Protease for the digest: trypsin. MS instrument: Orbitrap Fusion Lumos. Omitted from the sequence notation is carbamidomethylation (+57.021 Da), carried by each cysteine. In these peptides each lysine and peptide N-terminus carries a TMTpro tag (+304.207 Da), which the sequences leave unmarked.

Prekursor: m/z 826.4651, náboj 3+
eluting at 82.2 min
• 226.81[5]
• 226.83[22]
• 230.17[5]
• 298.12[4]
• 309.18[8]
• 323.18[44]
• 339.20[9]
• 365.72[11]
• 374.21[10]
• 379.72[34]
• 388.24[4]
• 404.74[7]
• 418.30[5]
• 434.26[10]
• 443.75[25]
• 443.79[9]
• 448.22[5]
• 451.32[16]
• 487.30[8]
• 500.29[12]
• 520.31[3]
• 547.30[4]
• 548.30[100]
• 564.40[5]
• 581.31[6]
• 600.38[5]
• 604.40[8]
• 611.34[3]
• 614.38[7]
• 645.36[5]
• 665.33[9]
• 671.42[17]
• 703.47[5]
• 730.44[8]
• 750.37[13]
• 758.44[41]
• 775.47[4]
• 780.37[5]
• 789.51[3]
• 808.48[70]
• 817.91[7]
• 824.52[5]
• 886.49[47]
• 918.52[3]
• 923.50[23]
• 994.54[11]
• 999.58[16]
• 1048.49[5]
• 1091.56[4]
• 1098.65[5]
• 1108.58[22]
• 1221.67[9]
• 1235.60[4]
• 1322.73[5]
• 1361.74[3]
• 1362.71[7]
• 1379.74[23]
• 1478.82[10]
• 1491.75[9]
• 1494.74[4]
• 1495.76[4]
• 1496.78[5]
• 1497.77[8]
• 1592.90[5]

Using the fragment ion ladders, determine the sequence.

Since the precursor at m/z 826.4651 has charge 3+, its neutral mass is 2476.373 Da.

From the C-terminus, the y series, with water plus one proton (19.018) as its origin:
y(n) 374.21: +355.19 = unidentified residues
y(n) 487.30: +113.09 = L/I
y(n) 600.38: +113.08 = L/I
y(n) 671.42: +71.04 = A
y(n) 808.48: +137.06 = H
y(n) 923.50: +115.02 = tentatively D
y(n) 994.54: +71.04 = A
y(n) 1108.58: +114.04 = N
y(n) 1221.67: +113.09 = L/I
y(n) 1322.73: +101.06 = T
y(n) 1379.74: +57.01 = G
y(n) 1478.82: +99.08 = V
Taking the last y ion from MH+ leaves 998.56 = unidentified residues

b ions in order from the N-terminus, measured from a proton (1.007):
b1 434.26: +433.25 = E with the terminal +304.21
b2 548.30: +114.04 = N
b3 645.36: +97.06 = P
b4 758.44: +113.08 = L/I
b5 886.49: +128.05 = Q
b6 999.58: +113.09 = L/I
b7 1098.65: +99.07 = V

These singly charged ions give only part of the sequence: ENPLQLVGTLNA(115.02 Da)HALL(355.19 Da). I and L are not distinguished.

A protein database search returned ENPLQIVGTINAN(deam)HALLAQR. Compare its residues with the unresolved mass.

Gap 115.02 -> N(deam) (115.027)
Gap 355.19 -> AQR (355.197)
Calculated mass 2476.372 Da; observed 2476.373 Da.

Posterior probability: 99%
Assigned peaks:
internal PLQ: 339.20
y3: 374.21
y7++: 404.74
b1: 434.26
y4: 487.30
a2: 520.31
b2: 548.30
y5: 600.38
y11++: 611.34
b3: 645.36
y6: 671.42
a4: 730.44
b4: 758.44
y7: 808.48
b5: 886.49
y8: 923.50
y9: 994.54
b6: 999.58
y10-NH3: 1091.56
b7: 1098.65
y10: 1108.58
y11: 1221.67
y12: 1322.73
y13-H2O: 1361.74
y13-NH3: 1362.71
y13: 1379.74
y14: 1478.82